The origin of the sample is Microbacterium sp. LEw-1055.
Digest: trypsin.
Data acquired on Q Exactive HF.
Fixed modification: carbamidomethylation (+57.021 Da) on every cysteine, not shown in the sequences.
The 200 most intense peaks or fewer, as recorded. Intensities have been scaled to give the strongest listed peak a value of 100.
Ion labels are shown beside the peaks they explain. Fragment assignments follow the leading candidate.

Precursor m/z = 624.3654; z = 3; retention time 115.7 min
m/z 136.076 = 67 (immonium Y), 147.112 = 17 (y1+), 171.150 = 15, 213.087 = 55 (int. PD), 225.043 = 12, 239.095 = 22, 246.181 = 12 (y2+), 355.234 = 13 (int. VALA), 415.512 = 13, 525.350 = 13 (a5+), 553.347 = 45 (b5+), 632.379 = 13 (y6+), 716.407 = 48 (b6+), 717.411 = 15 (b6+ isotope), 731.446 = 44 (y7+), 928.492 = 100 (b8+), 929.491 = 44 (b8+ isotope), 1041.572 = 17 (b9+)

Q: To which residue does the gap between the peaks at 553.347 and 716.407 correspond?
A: They sit 163.060 apart, and that matches tyrosine (Y) (residue mass 163.063).

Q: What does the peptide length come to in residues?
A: A total of 17 residues.

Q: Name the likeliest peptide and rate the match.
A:
* RPISVYPDLVVALAMVK - 99%

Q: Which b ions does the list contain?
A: b5, b6, b8 and b9.

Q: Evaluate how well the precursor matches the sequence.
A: The calculated m/z equals 624.3656; accordingly, the error equals -0.4 ppm.